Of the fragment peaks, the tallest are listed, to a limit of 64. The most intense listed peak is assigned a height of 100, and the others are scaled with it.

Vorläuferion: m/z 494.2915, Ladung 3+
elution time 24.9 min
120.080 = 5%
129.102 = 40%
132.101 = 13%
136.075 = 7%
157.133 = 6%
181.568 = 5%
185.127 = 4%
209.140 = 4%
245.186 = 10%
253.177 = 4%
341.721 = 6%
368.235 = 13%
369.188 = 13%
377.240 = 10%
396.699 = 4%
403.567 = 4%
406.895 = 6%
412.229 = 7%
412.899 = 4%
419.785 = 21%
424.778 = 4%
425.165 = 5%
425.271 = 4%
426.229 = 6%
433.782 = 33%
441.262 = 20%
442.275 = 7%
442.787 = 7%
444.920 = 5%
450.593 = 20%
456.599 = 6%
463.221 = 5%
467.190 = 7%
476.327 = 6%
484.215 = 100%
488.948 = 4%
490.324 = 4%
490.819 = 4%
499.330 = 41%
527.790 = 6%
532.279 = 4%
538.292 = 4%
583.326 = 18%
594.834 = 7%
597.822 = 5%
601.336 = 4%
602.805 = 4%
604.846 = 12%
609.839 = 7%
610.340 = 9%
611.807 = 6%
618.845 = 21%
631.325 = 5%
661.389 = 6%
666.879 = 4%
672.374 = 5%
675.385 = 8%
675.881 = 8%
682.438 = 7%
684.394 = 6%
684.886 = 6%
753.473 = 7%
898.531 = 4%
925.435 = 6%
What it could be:
1. RPDDPARKTKALL	90%
Mods: none
Elemental formula: C64H113N21O19
Calculated monoisotopic mass: 1479.8522 Da
Explained intensity: 43%
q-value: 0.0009
Protein: Dynamin-1 (DNM1, Q05193)
Protein's organism: Homo sapiens
Peak annotations: 132.101 (y1) | 245.186 (y2) | 369.188 (b3) | 425.165 (internal PDDP) | 467.190 (b4-NH3) | 484.215 (b4) | 490.324 (y9-H2O++) | 490.819 (y9-NH3++) | 499.330 (y9++) | 583.326 (b10++) | 609.839 (b11-H2O++) | 610.340 (b11-H2O++ iso1) | 618.845 (b11++) | 666.879 (b12-NH3++) | 675.385 (b12++) | 675.881 (b12++ iso1) | 682.438 (internal PARKTK)

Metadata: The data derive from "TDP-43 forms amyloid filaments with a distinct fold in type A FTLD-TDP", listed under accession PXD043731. The sample comes from Homo sapiens. The proteins were cleaved with chymotrypsin. These are HCD spectra acquired on Orbitrap Eclipse.